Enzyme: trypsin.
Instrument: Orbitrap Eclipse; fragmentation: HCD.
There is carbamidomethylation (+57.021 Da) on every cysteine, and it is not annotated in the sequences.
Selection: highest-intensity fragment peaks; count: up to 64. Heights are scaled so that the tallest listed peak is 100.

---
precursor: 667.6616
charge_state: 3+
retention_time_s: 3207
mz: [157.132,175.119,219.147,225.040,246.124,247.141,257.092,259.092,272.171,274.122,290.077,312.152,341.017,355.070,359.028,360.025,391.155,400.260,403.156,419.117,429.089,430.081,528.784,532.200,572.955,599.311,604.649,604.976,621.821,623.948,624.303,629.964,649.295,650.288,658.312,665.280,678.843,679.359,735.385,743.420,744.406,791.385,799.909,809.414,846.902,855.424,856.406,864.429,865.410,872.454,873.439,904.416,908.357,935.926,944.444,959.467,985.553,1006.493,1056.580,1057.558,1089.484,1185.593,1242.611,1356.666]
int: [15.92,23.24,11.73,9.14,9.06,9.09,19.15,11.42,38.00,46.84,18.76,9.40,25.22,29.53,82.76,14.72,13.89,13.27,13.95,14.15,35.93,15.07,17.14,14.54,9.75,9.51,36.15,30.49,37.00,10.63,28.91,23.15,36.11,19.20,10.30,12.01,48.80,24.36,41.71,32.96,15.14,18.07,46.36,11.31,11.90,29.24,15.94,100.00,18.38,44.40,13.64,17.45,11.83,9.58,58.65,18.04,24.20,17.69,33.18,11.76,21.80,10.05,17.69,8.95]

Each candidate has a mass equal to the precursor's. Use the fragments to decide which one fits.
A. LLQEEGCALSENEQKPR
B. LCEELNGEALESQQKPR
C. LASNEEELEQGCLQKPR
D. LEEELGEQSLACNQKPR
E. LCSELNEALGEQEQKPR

LCEELNGEALESQQKPR, choice B.

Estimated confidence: 0.99
Ions assigned: {"175.119": "y1", "246.124": "a2", "259.092": "int(EE)", "272.171": "y2", "274.122": "b2", "400.260": "y3", "528.784": "y9 2+", "532.200": "b4", "621.821": "y11 2+", "629.964": "y16 3+", "678.843": "y12 2+", "735.385": "y13 2+", "743.420": "y6", "791.385": "y14-NH3 2+", "799.909": "y14 2+", "855.424": "y7-NH3", "856.406": "b15-H2O 2+", "864.429": "y15 2+", "865.410": "b15 2+", "872.454": "y7", "935.926": "y16-NH3 2+", "944.444": "y16 2+", "985.553": "y8", "1056.580": "y9", "1356.666": "y12"}